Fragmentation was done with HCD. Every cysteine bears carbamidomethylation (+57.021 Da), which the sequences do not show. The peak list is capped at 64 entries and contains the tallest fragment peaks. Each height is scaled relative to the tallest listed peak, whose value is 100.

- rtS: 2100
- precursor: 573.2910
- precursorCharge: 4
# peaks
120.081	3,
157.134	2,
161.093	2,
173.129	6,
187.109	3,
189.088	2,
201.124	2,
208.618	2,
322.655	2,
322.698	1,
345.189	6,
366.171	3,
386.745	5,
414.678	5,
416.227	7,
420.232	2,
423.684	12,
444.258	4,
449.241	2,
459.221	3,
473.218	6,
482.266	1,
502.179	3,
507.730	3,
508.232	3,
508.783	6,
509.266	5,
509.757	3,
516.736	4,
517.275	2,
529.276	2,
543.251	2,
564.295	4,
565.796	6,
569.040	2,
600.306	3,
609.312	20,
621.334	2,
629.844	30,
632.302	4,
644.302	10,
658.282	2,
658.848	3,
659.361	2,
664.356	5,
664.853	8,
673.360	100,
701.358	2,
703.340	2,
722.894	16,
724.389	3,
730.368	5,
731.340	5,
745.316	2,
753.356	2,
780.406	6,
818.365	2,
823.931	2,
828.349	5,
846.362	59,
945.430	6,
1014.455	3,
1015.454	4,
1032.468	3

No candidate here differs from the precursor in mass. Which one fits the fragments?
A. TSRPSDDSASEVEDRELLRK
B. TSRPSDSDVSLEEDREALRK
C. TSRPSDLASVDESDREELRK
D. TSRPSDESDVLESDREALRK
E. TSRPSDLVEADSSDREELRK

B, peptide TSRPSDSDVSLEEDREALRK.

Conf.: firm
Ion assignments:
161.093 a2
173.129 internal SL-28
187.109 internal VS
189.088 b2
201.124 internal SL
322.655 b6(2+)
345.189 b3
366.171 b7(2+)
386.745 y6(2+)
414.678 b8-18(2+)
420.232 y10(3+)
423.684 b8(2+)
444.258 y7(2+)
449.241 y11(3+)
473.218 b9(2+)
482.266 y12(3+)
502.179 internal PSDSD
507.730 b10-18(2+)
508.232 b10-18(2+) 13C
508.783 y8(2+)
516.736 b10(2+)
529.276 b5
564.295 y9-18(2+)
621.334 y10-17(2+)
629.844 y10(2+)
644.302 b6
664.356 y11-18(2+)
664.853 y11-17(2+)
673.360 y11(2+)
701.358 y18(3+)
703.340 a7
722.894 y12(2+)
730.368 y19(3+)
731.340 b7
780.406 y13(2+)
818.365 a8
823.931 y14(2+)
828.349 b8-18
846.362 b8
945.430 b9
1014.455 b10-18
1015.454 b10-18 13C
1032.468 b10